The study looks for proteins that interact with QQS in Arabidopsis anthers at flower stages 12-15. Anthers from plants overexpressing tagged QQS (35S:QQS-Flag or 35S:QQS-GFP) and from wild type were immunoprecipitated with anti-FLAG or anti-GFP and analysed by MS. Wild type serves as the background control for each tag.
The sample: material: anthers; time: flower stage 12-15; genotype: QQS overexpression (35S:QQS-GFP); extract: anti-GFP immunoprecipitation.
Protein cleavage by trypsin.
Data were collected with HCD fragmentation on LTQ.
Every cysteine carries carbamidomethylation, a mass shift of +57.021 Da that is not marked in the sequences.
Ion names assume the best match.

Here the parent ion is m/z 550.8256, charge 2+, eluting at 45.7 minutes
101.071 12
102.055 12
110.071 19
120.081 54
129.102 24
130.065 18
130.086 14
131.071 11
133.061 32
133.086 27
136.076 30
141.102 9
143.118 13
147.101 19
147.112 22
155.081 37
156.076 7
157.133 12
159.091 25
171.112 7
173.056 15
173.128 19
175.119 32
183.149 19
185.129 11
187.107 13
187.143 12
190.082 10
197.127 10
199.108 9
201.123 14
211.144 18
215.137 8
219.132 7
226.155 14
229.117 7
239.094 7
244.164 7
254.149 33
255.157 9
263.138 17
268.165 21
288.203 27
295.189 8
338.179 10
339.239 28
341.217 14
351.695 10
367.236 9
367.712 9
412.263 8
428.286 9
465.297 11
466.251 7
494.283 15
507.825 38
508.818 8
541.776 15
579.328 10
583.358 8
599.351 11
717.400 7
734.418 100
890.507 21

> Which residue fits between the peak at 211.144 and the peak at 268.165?
A gap of 57.021 fits glycine (G), residue mass 57.021.

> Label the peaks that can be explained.
175.119 is y1; 288.203 is y2; 734.418 is y6; 367.712 is y6++; 890.507 is y8; 494.283 is y9++; 211.144 is b2; 268.165 is b3; 367.236 is b4; 183.149 is a2; 339.239 is a4; 254.149 is PGV internal; 120.081 is imm. F

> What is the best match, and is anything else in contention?
LPGVPTFTIR [98%]

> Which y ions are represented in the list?
y1, y2, y6, y8 and y9.

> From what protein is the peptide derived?
(thale cress) hypothetical protein (AXX17_At3g04040, A0A178V8E6), residues 240 to 249; the same sequence is also encoded elsewhere (other genes: 1).

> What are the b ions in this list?
b2, b3 and b4.